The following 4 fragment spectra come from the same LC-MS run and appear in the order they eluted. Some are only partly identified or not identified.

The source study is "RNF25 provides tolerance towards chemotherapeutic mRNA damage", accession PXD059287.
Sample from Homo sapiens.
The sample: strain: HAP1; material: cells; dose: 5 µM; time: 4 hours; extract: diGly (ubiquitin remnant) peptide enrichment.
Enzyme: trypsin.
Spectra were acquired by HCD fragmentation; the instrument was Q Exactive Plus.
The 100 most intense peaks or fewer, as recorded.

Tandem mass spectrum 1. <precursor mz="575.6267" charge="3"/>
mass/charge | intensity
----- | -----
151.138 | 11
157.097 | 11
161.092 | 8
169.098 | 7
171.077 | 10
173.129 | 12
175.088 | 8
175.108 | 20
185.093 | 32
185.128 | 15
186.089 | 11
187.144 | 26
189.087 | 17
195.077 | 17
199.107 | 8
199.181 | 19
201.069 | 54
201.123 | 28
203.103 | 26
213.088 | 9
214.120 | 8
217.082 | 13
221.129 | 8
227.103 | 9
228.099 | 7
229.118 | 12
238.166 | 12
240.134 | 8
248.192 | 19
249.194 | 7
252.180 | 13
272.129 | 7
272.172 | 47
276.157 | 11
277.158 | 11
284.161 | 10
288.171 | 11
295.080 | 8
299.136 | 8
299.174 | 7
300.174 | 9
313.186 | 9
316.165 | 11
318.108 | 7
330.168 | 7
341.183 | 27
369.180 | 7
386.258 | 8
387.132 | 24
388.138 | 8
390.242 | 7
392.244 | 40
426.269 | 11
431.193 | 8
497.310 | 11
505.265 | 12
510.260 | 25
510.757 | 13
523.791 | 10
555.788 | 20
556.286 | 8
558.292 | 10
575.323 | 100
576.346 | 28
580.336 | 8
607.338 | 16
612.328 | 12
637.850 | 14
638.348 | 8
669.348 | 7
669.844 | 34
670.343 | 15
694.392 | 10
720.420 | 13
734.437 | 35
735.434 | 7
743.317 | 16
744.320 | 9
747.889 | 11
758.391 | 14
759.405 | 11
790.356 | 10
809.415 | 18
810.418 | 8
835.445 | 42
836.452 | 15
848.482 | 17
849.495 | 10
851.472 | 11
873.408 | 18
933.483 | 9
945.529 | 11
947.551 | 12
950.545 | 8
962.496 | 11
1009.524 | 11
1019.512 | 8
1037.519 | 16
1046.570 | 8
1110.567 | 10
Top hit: ETGVDLTK[+8.0142]DNM[+15.9949]ALQR[+10.0083], probability 99%
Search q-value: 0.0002
Marked peaks:
y_2 2+: 157.097
y_1: 185.128
a_2: 203.103
b_2-H2O: 213.088
y_2: 313.186
internal DLT: 330.168
b_4-H2O: 369.180
y_3: 426.269
y_4: 497.310
y_8 2+: 505.265
y_9-CH4SO 2+: 523.791
y_9 2+: 555.788
y_9 2+ isotope: 556.286
y_10 2+: 612.328
y_11-CH4SO 2+: 637.850
y_11-CH4SO 2+ isotope: 638.348
y_11 2+: 669.844
y_11 2+ isotope: 670.343
y_6-CH4SO: 694.392
y_13 2+: 747.889
y_6: 758.391
y_7-CH4SO: 809.415
y_7-CH4SO isotope: 810.418
y_7: 873.408
y_8-CH4SO: 945.529
y_8: 1009.524
y_9-CH4SO: 1046.570
y_9: 1110.567

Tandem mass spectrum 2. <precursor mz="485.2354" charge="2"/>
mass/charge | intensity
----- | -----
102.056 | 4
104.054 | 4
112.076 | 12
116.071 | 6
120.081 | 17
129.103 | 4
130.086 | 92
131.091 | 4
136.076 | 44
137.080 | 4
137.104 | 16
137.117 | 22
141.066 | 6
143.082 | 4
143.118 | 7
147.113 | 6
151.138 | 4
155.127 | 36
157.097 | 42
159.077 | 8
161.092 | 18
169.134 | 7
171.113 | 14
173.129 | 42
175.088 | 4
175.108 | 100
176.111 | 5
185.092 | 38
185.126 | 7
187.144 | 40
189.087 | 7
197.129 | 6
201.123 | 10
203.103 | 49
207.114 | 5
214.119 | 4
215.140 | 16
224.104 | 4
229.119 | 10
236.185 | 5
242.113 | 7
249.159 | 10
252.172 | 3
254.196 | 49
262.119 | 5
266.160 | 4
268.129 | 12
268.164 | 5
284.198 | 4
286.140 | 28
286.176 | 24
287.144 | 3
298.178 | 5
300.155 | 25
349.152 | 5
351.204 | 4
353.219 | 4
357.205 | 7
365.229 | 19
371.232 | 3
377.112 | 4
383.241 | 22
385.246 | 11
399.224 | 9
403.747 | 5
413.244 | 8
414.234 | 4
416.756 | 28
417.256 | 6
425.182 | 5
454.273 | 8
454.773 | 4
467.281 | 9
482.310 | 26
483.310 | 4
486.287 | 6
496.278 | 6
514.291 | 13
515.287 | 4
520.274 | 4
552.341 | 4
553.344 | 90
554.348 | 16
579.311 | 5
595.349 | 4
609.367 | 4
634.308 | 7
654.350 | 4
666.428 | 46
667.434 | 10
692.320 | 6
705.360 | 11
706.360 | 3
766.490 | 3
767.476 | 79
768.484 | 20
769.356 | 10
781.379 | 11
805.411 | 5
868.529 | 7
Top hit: TSFNYAMK[+8.0142], probability 55%
Marked peaks:
imm. M: 104.054
imm. F: 120.081
imm. Y: 136.076
imm. Y isotope: 137.080
y_1-H2O: 137.117
y_1: 155.127
a_2: 161.092
b_2: 189.087
y_3: 357.205
y_4: 520.274
y_5: 634.308
y_6: 781.379

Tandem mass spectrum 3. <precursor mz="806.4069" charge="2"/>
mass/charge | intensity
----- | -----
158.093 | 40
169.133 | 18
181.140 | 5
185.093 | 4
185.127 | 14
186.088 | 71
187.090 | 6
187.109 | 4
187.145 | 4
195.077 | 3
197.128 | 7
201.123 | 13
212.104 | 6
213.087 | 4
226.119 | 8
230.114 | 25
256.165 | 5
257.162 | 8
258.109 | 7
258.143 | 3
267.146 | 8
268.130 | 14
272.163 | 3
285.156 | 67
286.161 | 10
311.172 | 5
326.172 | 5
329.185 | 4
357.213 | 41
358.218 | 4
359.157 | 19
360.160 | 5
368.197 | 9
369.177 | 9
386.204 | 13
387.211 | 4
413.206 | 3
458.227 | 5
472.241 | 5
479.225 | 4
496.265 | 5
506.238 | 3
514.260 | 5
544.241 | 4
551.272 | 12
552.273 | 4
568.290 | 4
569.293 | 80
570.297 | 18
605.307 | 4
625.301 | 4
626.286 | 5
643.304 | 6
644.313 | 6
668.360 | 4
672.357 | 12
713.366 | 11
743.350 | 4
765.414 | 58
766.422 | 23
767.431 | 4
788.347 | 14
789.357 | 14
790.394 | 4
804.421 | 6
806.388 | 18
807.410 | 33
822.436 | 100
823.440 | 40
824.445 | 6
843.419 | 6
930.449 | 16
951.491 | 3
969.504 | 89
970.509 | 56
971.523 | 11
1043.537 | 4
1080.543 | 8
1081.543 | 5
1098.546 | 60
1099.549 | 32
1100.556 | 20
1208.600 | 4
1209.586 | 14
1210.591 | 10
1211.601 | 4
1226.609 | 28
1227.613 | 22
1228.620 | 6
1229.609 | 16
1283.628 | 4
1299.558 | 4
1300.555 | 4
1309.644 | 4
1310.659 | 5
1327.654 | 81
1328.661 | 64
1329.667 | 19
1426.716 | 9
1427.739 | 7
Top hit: NAVTQEFGPVPDTAR[+10.0083], probability 99%
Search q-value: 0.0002
Marked peaks:
a_2: 158.093
internal PV-CO: 169.133
internal PD-CO: 185.093
y_1: 185.127
b_2: 186.088
b_2 isotope: 187.090
internal PV: 197.128
internal VT: 201.123
internal TQ-H2O: 212.104
internal PD: 213.087
internal TQ: 230.114
y_2: 256.165
a_3: 257.162
internal QE: 258.109
b_3-H2O: 267.146
b_3-NH3: 268.130
internal AVT: 272.163
b_3: 285.156
b_3 isotope: 286.161
internal VTQ-H2O: 311.172
internal VTQ: 329.185
y_3: 357.213
y_3 isotope: 358.218
internal TQE: 359.157
internal TQE isotope: 360.160
b_4-H2O: 368.197
b_4-NH3: 369.177
b_4: 386.204
b_4 isotope: 387.211
internal VPDT: 413.206
internal VTQE: 458.227
y_4: 472.241
b_5: 514.260
y_5: 569.293
y_5 isotope: 570.297
b_6-H2O: 625.301
b_6: 643.304
b_6 isotope: 644.313
y_6: 668.360
y_7: 765.414
y_7 isotope: 766.422
y_7 2nd isotope: 767.431
y_8-H2O: 804.421
y_8: 822.436
y_8 isotope: 823.440
y_8 2nd isotope: 824.445
y_9-H2O: 951.491
y_9: 969.504
y_9 isotope: 970.509
y_10-H2O: 1080.543
y_10-H2O isotope: 1081.543
y_10: 1098.546
y_10 isotope: 1099.549
y_10 2nd isotope: 1100.556
y_11-H2O: 1208.600
y_11-NH3: 1209.586
y_11-NH3 isotope: 1210.591
y_11-NH3 2nd isotope: 1211.601
y_11: 1226.609
y_11 isotope: 1227.613
y_11 2nd isotope: 1228.620
y_12-H2O: 1309.644
y_12-H2O isotope: 1310.659
y_12: 1327.654
y_12 isotope: 1328.661
y_12 2nd isotope: 1329.667
y_13: 1426.716

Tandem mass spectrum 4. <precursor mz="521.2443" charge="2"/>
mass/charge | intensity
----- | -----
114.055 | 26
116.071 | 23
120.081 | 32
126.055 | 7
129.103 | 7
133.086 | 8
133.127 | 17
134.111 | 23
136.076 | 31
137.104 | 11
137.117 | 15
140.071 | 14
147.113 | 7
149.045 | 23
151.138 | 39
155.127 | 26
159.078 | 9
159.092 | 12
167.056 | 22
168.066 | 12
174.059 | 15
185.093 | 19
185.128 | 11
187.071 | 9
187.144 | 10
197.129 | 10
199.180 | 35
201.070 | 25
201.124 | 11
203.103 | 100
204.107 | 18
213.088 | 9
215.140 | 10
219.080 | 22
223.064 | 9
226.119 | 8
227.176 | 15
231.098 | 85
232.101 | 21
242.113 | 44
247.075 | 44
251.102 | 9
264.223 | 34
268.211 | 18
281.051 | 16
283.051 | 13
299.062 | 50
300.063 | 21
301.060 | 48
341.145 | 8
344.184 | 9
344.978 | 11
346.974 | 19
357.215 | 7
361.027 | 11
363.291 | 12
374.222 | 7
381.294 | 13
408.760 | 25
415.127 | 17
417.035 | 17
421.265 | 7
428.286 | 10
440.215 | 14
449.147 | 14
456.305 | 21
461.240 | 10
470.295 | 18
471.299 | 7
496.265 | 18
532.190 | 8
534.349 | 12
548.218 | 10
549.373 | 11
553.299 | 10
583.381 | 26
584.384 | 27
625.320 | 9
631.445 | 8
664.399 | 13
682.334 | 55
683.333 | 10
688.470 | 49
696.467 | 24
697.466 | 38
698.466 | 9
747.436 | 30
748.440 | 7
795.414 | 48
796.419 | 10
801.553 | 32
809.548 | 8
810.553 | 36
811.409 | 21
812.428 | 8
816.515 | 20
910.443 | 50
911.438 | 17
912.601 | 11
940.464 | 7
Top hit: MDLGEC[+125.0477]LK[+8.0142], probability 90%
Marked peaks:
y_1-H2O: 137.117
y_1: 155.127
a_2: 219.080
b_2: 247.075
y_2: 268.211
y_3: 496.265
y_5: 682.334
y_5 isotope: 683.333
y_6: 795.414
y_6 isotope: 796.419
y_7: 910.443